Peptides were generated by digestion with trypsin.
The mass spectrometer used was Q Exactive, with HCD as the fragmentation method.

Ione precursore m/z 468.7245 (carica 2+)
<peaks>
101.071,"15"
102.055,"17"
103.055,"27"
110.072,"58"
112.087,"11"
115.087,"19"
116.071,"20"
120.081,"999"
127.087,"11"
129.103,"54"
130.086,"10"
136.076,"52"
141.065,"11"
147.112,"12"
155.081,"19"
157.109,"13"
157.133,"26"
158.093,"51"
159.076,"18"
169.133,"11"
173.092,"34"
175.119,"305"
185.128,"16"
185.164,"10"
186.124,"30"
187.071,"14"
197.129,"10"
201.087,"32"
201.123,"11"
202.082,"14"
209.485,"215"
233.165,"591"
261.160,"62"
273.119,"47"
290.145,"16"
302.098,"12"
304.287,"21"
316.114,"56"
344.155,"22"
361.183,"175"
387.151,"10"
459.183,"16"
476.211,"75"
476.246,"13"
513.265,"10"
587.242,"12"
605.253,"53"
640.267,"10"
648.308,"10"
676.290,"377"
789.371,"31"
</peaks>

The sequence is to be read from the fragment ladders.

Precursor: m/z 468.7245; charge: 2+; neutral mass: 935.434 Da.

Series: y; read from: C-terminus; start: water plus a proton (19.018):
y1 175.119: +156.101 = R
y2 290.145: +115.026 = D
y3 361.183: +71.038 = A
y4 476.211: +115.028 = D
y5 605.253: +129.042 = E
y6 676.290: +71.037 = A
y7 789.371: +113.081 = L/I
Subtract the last y ion from the whole peptide (MH+): 147.07 = F

The matching peptide is FIAEDADR; 935.435 Da is its calculated mass. The ladders do not distinguish L from I.

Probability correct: 0.99
Fragment annotation: 102.055 = immonium E | 112.087 = immonium R-17 | 120.081 = immonium F | 157.109 = y1-18 | 157.133 = internal IA-28 | 158.093 = y1-17 | 159.076 = internal DA-28 | 173.092 = internal AE-28 | 175.119 = y1 | 185.128 = internal IA | 187.071 = internal DA | 201.087 = internal AE | 233.165 = a2 | 261.160 = b2 | 273.119 = y2-17 | 290.145 = y2 | 302.098 = internal DAD | 316.114 = internal AED | 344.155 = y3-17 | 361.183 = y3 | 387.151 = internal AEDA | 459.183 = y4-17 | 476.211 = y4 | 587.242 = y5-18 | 605.253 = y5 | 676.290 = y6 | 789.371 = y7